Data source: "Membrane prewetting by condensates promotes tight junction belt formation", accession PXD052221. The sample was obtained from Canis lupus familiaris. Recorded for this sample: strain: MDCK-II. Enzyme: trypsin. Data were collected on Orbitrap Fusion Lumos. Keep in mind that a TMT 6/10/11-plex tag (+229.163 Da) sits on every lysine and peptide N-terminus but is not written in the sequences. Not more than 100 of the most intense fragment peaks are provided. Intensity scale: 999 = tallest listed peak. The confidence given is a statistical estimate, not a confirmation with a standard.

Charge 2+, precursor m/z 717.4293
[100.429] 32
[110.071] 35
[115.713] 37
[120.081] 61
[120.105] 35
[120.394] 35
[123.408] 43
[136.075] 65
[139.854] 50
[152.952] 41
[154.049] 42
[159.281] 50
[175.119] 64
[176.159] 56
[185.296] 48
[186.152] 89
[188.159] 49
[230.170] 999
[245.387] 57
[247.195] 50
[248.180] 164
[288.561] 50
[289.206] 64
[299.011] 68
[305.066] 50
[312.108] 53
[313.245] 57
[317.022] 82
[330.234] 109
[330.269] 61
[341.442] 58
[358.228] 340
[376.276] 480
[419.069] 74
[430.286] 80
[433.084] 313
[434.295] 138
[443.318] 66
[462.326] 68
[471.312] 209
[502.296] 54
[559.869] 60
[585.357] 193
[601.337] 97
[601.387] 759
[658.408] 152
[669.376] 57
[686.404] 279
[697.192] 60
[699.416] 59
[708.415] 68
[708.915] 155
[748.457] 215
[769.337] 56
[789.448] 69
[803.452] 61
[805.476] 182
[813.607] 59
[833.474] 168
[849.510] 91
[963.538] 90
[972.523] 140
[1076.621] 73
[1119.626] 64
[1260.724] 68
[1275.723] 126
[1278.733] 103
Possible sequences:
1. QLNTFPQK | 0.99
Chemical formula: C60[13C]8H110N14[15N]2O17
Calculated monoisotopic mass: 1432.8444 Da
Precursor mass error: -0.2 ppm
Matched intensity: 58%
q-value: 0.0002
Stretches of unproven order: P6-Q7
Peak annotations: 230.170 intact tag | 601.387 y3 | 376.276 y1 | 358.228 b1 | 686.404 b4 | 748.457 y4 | 471.312 b2 | 585.357 b3 | 805.476 a5 | 833.474 b5 | 708.915 parent-NH3^2 | 658.408 a4 | 330.234 a1 | 849.510 y5 | 963.538 y6 | 1076.621 y7 | 443.318 a2 | 120.081 immonium F | 669.376 b4-NH3